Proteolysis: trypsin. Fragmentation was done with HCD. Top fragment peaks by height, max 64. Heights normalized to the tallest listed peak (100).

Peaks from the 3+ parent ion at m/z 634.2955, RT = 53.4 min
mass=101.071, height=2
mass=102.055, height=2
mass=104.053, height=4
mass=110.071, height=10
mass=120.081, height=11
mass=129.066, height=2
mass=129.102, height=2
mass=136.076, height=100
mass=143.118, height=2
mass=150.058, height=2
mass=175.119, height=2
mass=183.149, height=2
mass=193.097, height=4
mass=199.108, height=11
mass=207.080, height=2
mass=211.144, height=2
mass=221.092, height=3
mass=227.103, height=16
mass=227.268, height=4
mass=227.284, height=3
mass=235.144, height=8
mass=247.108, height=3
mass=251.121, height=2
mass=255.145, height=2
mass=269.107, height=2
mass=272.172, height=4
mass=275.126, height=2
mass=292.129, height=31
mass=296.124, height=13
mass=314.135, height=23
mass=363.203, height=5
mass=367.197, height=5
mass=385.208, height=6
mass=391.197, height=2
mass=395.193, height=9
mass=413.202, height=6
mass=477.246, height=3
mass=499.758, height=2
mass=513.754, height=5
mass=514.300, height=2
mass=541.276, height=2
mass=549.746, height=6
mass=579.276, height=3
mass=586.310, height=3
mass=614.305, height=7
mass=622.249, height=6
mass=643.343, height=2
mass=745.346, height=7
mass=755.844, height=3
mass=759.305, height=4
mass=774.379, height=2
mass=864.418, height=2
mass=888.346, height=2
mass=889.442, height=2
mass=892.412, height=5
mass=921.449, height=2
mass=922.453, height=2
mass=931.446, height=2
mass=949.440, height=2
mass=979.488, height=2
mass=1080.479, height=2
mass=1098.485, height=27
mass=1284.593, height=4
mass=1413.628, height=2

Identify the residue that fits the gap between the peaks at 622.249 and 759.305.
Taking the difference yields 137.056, in agreement with histidine (H), residue mass 137.059.

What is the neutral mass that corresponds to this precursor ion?
The neutral mass is 1899.865 Da, from (m/z − 1.00728) × 3.

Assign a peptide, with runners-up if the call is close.
AGYVPESVPLEHHMFGM 99%

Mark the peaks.
* 101.071 = a2
* 102.055 = immonium E
* 104.053 = immonium M
* 110.071 = immonium H
* 120.081 = immonium F
* 129.066 = b2
* 136.076 = immonium Y
* 150.058 = y1
* 183.149 = internal PL-CO
* 193.097 = internal GY-CO
* 199.108 = internal PE-CO
* 207.080 = y2
* 211.144 = internal PL
* 221.092 = internal GY
* 227.103 = internal PE
* 269.107 = internal HM
* 275.126 = internal HH
* 292.129 = b3
* 296.124 = internal PES-H2O
* 314.135 = internal PES
* 363.203 = a4
* 391.197 = b4
* 413.202 = internal VPES
* 477.246 = internal PLEH
* 549.746 = y9²⁺
* 614.305 = internal PLEHH
* 622.249 = y5
* 745.346 = internal PLEHHM
* 755.844 = y13²⁺
* 759.305 = y6
* 888.346 = y7
* 1080.479 = y9-H2O
* 1098.485 = y9
* 1284.593 = y11
* 1413.628 = y12

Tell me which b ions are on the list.
b2, b3 and b4.

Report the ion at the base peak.
Identity of m/z 136.076: immonium Y - the immonium ion of tyrosine.

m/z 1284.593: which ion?
Ion y11 is the peak at m/z 1284.593: the last 11 residues (SVPLEHHMFGM), charge 1+.